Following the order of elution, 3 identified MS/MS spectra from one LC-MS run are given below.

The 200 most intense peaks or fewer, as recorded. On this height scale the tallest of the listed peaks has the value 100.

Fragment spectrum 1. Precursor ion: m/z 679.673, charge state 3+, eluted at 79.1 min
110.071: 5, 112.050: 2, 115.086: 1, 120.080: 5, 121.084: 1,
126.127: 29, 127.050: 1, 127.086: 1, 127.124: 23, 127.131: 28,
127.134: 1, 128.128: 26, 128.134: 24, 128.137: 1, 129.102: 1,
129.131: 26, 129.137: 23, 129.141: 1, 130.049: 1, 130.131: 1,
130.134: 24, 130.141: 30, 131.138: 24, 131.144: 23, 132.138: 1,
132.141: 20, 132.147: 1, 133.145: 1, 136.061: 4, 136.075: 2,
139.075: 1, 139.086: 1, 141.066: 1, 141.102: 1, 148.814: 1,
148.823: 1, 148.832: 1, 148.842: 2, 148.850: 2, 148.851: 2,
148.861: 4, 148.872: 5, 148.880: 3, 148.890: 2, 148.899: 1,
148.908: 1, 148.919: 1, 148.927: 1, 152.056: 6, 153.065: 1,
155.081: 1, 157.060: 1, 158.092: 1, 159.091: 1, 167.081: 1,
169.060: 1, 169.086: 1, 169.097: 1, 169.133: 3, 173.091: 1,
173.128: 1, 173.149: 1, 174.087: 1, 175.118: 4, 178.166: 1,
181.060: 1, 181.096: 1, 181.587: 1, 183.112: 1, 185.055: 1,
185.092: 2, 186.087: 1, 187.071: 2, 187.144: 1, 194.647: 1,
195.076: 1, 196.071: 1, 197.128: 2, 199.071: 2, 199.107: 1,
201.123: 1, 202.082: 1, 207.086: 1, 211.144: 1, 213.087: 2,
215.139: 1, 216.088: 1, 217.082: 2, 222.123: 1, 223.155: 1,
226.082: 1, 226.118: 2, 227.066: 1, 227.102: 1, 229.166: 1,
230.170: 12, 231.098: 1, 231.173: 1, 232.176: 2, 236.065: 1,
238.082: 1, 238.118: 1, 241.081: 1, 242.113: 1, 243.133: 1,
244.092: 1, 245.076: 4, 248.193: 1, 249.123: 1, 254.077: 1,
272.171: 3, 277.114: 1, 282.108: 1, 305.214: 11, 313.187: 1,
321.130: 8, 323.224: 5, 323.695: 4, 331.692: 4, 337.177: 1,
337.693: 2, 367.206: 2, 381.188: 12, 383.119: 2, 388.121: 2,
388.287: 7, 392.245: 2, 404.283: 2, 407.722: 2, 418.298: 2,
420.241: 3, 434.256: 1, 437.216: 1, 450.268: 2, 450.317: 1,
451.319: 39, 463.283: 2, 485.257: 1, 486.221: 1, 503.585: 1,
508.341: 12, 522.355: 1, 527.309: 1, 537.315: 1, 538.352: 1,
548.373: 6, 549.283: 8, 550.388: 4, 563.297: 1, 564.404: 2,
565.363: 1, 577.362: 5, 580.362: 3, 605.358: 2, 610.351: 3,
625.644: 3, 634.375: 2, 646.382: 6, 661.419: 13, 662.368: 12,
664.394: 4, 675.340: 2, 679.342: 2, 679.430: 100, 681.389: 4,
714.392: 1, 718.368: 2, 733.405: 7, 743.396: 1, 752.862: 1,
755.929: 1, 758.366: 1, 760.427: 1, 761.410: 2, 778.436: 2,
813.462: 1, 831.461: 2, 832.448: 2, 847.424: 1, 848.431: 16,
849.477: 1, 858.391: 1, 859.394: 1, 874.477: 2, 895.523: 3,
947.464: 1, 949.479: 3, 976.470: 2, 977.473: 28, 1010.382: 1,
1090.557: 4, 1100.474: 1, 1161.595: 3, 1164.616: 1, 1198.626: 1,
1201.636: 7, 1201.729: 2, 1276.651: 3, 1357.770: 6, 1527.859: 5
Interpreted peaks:
| m/z | ion |
|---|---|
| 451.319 | y1+ |
| 508.341 | y2+ |
| 675.340 | y3+ |
| 420.241 | b1+ |
| 549.283 | b2+ |
| 662.368 | b3+ |
| 733.405 | b4+ |
| 848.431 | b5+ |
| 977.473 | b6+ |
| 1090.557 | b7+ |
| 1161.595 | b8+ |
| 577.362 | y3-H3PO4+ |
| 664.394 | y4-H3PO4+ |
| 778.436 | y5-H3PO4+ |
| 859.394 | y5-NH3+ |
| 849.477 | y6-H3PO4+ |
| 392.245 | a1+ |
| 634.375 | a3+ |
| 949.479 | a6+ |
| 305.214 | intact tag |
| 126.127 | tag reporter |
| 127.124 | tag reporter |
| 127.131 | tag reporter |
| 127.134 | tag reporter |
| 128.128 | tag reporter |
| 128.134 | tag reporter |
| 128.137 | tag reporter |
| 129.131 | tag reporter |
| 129.137 | tag reporter |
| 129.141 | tag reporter |
| 130.131 | tag reporter |
| 130.134 | tag reporter |
| 130.141 | tag reporter |
| 131.138 | tag reporter |
| 131.144 | tag reporter |
| 132.138 | tag reporter |
| 132.141 | tag reporter |
| 132.147 | tag reporter |
| 133.145 | tag reporter |
Suggested sequence: [+304.2071]-DELADEIANSS[+79.9663]GK[+304.2071], 98%
Modified residues: a TMTpro tag on the N-terminus, phosphorylation on S11 and a TMTpro tag on K13
Theoretical neutral mass: 2035.9960 Da
Explained intensity: 53%
Protein's organism: Mus musculus
Stretches of unproven order: N9-S10

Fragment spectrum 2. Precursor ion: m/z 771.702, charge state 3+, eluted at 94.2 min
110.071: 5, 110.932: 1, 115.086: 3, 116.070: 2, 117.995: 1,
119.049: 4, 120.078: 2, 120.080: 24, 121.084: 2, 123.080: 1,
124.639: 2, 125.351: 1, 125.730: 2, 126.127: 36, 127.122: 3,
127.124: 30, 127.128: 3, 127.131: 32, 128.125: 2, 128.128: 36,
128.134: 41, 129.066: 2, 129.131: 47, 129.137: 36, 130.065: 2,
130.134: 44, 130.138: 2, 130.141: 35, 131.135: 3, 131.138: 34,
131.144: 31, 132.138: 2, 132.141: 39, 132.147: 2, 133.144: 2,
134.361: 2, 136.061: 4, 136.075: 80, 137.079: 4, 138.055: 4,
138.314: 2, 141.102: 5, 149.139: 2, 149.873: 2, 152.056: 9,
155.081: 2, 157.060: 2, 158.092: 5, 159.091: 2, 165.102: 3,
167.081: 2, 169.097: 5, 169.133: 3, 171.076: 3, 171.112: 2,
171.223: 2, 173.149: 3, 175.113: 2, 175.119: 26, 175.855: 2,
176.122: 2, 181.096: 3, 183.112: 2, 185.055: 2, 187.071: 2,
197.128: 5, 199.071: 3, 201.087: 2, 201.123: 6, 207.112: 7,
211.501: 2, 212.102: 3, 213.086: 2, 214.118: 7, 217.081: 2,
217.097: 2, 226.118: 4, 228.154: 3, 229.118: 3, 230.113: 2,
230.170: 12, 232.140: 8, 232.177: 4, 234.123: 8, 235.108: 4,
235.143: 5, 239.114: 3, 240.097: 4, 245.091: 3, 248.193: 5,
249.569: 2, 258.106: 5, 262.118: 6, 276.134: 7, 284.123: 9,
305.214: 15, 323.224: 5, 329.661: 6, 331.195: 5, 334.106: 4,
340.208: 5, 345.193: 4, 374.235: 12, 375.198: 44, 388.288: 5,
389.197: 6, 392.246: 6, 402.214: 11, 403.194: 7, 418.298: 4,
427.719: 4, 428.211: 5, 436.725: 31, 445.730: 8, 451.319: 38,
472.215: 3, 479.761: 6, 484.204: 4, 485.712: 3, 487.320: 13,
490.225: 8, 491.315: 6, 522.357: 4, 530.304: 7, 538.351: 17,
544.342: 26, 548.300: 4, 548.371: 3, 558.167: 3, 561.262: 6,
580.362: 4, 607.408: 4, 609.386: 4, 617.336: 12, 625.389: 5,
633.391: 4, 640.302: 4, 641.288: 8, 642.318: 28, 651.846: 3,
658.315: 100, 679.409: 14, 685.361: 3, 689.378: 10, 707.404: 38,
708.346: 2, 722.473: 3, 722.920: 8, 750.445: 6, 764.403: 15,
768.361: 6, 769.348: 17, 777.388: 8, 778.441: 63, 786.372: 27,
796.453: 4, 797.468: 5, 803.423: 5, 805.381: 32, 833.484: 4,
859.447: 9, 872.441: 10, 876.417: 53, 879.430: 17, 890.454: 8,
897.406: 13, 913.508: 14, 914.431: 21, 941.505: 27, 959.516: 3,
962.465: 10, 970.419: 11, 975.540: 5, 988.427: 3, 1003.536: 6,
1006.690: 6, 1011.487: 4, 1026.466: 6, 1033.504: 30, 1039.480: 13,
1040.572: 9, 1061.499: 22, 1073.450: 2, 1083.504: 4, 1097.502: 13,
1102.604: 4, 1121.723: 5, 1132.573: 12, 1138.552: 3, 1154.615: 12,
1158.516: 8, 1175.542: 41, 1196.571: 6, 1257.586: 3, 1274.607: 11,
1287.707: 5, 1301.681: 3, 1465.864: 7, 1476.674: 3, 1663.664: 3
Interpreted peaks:
| m/z | ion |
|---|---|
| 175.119 | y1+ |
| 375.198 | y3+ |
| 490.225 | y4+ |
| 561.262 | y5+ |
| 658.315 | y6+ |
| 329.661 | y6++ |
| 786.372 | y7+ |
| 914.431 | y8+ |
| 1061.499 | y9+ |
| 1175.542 | y10+ |
| 1274.607 | y11+ |
| 472.215 | b1+ |
| 642.318 | b3+ |
| 805.381 | b4+ |
| 876.417 | b5+ |
| 1039.480 | b6+ |
| 1138.552 | b7+ |
| 158.092 | y1-NH3+ |
| 640.302 | y6-H2O+ |
| 641.288 | y6-NH3+ |
| 768.361 | y7-H2O+ |
| 769.348 | y7-NH3+ |
| 897.406 | y8-NH3+ |
| 1158.516 | y10-NH3+ |
| 1257.586 | y11-NH3+ |
| 487.320 | b2-H3PO4+ |
| 544.342 | b3-H3PO4+ |
| 707.404 | b4-H3PO4+ |
| 778.441 | b5-H3PO4+ |
| 941.505 | b6-H3PO4+ |
| 1040.572 | b7-H3PO4+ |
| 1154.615 | b8-H3PO4+ |
| 1301.681 | b9-H3PO4+ |
| 777.388 | a4+ |
| 1011.487 | a6+ |
| 141.102 | int PA-CO |
| 169.097 | int PA |
| 171.112 | int LG |
| 187.071 | int AD |
| 201.087 | int AE |
| 207.112 | int YA-CO |
| 214.118 | int VN |
| 226.118 | int QP |
| 234.123 | int NF-CO |
| 235.108 | int YA |
| 258.106 | int ADA |
| 262.118 | int NF |
| 276.134 | int FQ |
| 284.123 | int PAD |
| 484.204 | int PADAE |
| 120.080 | immonium F |
| 136.075 | immonium Y |
| 305.214 | intact tag |
| 126.127 | tag reporter |
| 127.122 | tag reporter |
| 127.124 | tag reporter |
| 127.128 | tag reporter |
| 127.131 | tag reporter |
| 128.125 | tag reporter |
| 128.128 | tag reporter |
| 128.134 | tag reporter |
| 129.131 | tag reporter |
| 129.137 | tag reporter |
| 130.134 | tag reporter |
| 130.138 | tag reporter |
| 130.141 | tag reporter |
| 131.135 | tag reporter |
| 131.138 | tag reporter |
| 131.144 | tag reporter |
| 132.138 | tag reporter |
| 132.141 | tag reporter |
| 132.147 | tag reporter |
| 133.144 | tag reporter |
| 121.084 | immonium F 13C |
| 137.079 | immonium Y 13C |
| 176.122 | y1+ 13C |
Suggested sequence: [+304.2071]-S[+79.9663]LGYAYVNFQQPADAER, 99%
Modified residues: a TMTpro tag on the N-terminus and phosphorylation on S1
Theoretical neutral mass: 2312.0799 Da
Explained intensity: 66%
Stretches of unproven order: L2-G3, A15-E16

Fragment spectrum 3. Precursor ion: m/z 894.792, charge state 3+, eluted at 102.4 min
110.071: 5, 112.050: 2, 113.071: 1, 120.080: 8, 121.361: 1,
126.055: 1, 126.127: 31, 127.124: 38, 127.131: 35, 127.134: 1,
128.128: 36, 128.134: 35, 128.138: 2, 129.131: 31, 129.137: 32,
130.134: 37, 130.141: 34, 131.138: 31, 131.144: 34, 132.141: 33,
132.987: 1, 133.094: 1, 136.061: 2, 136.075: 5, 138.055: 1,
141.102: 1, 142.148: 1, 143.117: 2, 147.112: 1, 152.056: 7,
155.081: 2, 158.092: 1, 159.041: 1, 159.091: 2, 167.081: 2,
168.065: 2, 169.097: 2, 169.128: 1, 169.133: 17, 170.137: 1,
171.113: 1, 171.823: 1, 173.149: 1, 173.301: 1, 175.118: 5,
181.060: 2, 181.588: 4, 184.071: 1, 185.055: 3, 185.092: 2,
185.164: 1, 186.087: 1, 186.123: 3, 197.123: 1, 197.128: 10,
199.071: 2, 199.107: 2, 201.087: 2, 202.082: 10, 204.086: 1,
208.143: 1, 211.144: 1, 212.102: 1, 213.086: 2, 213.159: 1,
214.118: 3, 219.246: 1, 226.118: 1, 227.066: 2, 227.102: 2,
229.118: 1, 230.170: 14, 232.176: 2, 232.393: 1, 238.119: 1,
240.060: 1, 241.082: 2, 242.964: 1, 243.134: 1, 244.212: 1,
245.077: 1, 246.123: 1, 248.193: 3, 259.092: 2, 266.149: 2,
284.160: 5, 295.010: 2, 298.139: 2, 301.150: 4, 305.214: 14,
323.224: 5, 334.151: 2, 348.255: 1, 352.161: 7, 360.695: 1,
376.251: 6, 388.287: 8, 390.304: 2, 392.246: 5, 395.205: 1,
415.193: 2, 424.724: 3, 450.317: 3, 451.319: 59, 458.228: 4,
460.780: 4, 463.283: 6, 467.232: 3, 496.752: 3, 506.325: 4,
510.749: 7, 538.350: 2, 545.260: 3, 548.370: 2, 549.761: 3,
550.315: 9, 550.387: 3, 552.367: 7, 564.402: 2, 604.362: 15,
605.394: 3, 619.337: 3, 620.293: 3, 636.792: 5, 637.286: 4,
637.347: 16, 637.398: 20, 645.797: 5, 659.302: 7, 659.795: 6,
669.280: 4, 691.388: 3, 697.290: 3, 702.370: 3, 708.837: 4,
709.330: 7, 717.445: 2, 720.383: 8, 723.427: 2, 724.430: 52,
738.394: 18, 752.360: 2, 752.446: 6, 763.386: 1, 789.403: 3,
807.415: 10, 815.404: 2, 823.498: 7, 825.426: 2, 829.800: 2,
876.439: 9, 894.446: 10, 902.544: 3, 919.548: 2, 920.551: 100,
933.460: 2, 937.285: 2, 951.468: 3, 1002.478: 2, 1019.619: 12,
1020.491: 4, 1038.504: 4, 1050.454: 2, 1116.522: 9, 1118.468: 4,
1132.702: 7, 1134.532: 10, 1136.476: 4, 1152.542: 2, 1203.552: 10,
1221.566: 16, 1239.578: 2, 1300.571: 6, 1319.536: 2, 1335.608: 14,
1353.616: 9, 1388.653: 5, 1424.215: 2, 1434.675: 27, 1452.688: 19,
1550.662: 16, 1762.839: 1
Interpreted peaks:
| m/z | ion |
|---|---|
| 451.319 | y1+ |
| 637.398 | y2+ |
| 724.430 | y3+ |
| 823.498 | y4+ |
| 920.551 | y5+ |
| 460.780 | y5++ |
| 1019.619 | y6+ |
| 1132.702 | y7+ |
| 392.246 | b1+ |
| 463.283 | b2+ |
| 550.315 | b3+ |
| 637.347 | b4+ |
| 738.394 | b5+ |
| 825.426 | b6+ |
| 1136.476 | b9+ |
| 1550.662 | b13+ |
| 902.544 | y5-H2O+ |
| 619.337 | b4-H2O+ |
| 720.383 | b5-H2O+ |
| 807.415 | b6-H2O+ |
| 951.468 | b8-H3PO4+ |
| 1038.504 | b9-H3PO4+ |
| 1118.468 | b9-H2O+ |
| 1152.542 | b10-H3PO4+ |
| 1239.578 | b11-H3PO4+ |
| 1319.536 | b11-H2O+ |
| 1353.616 | b12-H3PO4+ |
| 1452.688 | b13-H3PO4+ |
| 169.133 | int VP-CO |
| 184.071 | int SN-H2O |
| 185.164 | int VL-CO |
| 186.123 | int NV-CO |
| 197.128 | int VP |
| 202.082 | int SN |
| 213.159 | int VL |
| 214.118 | int NV |
| 266.149 | int PVS-H2O |
| 284.160 | int PVS |
| 301.150 | int SNV |
| 415.193 | int NSNV |
| 159.091 | immonium W |
| 305.214 | intact tag |
| 126.127 | tag reporter |
| 127.124 | tag reporter |
| 127.131 | tag reporter |
| 127.134 | tag reporter |
| 128.128 | tag reporter |
| 128.134 | tag reporter |
| 128.138 | tag reporter |
| 129.131 | tag reporter |
| 129.137 | tag reporter |
| 130.134 | tag reporter |
| 130.141 | tag reporter |
| 131.138 | tag reporter |
| 131.144 | tag reporter |
| 132.141 | tag reporter |
| 170.137 | int VP-CO 13C |
Suggested sequence: [+304.2071]-SASSTSS[+79.9663]GSNSNVLVPVSWK[+304.2071], 85%; else [+304.2071]-SASSTSSGS[+79.9663]NSNVLVPVSWK[+304.2071], 5%; else [+304.2071]-SASSTS[+79.9663]SGSNSNVLVPVSWK[+304.2071], 5%
Modified residues: a TMTpro tag on the N-terminus, phosphorylation on S7 and a TMTpro tag on K20
Theoretical neutral mass: 2681.3559 Da
Explained intensity: 67%
Protein's organism: Mus musculus
Stretches of unproven order: S7-S9, N10-V13

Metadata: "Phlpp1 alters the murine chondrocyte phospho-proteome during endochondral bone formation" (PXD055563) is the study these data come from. Taxonomy: Mus musculus. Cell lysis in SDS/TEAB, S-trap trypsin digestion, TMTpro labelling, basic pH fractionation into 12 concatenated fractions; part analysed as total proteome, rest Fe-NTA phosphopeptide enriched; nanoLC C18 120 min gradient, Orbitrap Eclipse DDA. Recorded for this sample: material: chondrocytes; extract: phosphopeptide enriched (Fe-NTA); fraction: 08. For digestion, trypsin was used.